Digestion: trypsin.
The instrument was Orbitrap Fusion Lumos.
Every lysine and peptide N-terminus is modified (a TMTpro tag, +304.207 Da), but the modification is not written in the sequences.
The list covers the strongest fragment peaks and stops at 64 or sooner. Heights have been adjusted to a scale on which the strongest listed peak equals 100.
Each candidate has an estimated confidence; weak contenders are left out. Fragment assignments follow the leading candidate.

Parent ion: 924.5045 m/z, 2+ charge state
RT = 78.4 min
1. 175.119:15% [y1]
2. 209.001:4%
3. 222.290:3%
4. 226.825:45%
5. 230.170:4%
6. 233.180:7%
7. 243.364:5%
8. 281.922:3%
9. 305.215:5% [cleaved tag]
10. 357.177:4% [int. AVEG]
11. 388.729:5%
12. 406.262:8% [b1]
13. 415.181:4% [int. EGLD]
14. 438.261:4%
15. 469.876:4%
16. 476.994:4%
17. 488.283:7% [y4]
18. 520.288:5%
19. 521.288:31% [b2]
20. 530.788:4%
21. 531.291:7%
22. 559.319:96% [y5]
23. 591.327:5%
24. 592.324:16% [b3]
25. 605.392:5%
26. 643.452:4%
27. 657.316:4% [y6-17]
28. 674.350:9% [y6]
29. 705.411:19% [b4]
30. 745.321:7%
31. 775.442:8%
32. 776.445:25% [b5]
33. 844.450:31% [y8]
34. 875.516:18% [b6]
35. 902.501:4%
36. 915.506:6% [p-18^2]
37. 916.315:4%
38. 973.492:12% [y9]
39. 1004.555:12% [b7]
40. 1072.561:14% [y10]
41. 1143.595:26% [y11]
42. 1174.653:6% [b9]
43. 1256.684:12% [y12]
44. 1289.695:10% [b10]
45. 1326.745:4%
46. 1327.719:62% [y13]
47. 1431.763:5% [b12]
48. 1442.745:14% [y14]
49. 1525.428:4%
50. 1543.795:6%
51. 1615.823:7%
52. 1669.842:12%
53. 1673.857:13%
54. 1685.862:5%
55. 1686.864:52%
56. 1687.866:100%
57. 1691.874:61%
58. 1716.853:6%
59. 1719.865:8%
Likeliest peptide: TDALAVEGLDAAIER
Posterior probability: 99%
PTMs: only the fixed ones
Chemical formula: C73[13C]7H135N19[15N]2O28
Monoisotopic mass: 1846.9961 Da
Error: -0.9 ppm
Measured neutral mass: 1846.994 Da
Order not shown by the fragments: G8-L9, I13-E14